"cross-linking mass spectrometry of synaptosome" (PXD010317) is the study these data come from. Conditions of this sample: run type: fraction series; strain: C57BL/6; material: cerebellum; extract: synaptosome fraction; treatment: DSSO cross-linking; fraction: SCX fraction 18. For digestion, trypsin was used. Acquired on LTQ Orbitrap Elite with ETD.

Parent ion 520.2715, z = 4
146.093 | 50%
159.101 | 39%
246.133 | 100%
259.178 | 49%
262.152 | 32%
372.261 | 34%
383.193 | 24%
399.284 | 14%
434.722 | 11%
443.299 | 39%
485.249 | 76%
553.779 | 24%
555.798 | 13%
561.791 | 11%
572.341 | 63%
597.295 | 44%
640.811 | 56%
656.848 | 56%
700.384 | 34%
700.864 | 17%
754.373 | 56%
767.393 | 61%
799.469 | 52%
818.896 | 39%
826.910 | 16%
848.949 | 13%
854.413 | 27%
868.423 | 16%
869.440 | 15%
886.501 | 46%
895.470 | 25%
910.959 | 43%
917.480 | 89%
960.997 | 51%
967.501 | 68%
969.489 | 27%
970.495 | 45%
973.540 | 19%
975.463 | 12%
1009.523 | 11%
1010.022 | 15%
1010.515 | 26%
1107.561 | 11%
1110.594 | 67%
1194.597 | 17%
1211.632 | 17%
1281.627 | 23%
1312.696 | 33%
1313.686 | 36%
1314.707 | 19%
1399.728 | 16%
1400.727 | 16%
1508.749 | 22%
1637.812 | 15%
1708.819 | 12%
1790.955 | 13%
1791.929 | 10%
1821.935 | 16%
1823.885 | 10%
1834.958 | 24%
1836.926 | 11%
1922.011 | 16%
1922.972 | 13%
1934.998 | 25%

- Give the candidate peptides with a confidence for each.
  QLLAEQVSSHTTSSPLHSR
Est. probability: 99%

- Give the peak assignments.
  146.093: c1, 159.101: z1, 246.133: z2, 259.178: c2, 262.152: y2, 372.261: c3, 383.193: z3, 434.722: z8++, 443.299: c4, 485.249: z9++, 553.779: z10++, 555.798: c10++, 572.341: c5, 597.295: z11++, 640.811: z12++, 656.848: c12++, 754.373: z14++, 767.393: z7, 799.469: c7, 818.896: z15++, 848.949: c16++, 854.413: z16++, 886.501: c8, 910.959: z17++, 917.480: c17++, 960.997: c18++, 967.501: z18++, 969.489: z9, 970.495: z9+H, 973.540: c9, 1107.561: z10+H, 1110.594: c10, 1194.597: z11+H, 1211.632: c11, 1281.627: z12+H, 1312.696: c12, 1399.728: c13, 1400.727: c13 isotope, 1508.749: z14+H, 1708.819: z16+H, 1836.926: y17, 1934.998: z18+H

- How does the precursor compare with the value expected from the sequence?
  The error is +0.8 ppm relative to the theoretical m/z of 520.2711.

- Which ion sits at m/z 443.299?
  m/z 443.299, ion c4, the first 4 residues (QLLA), charge 1+.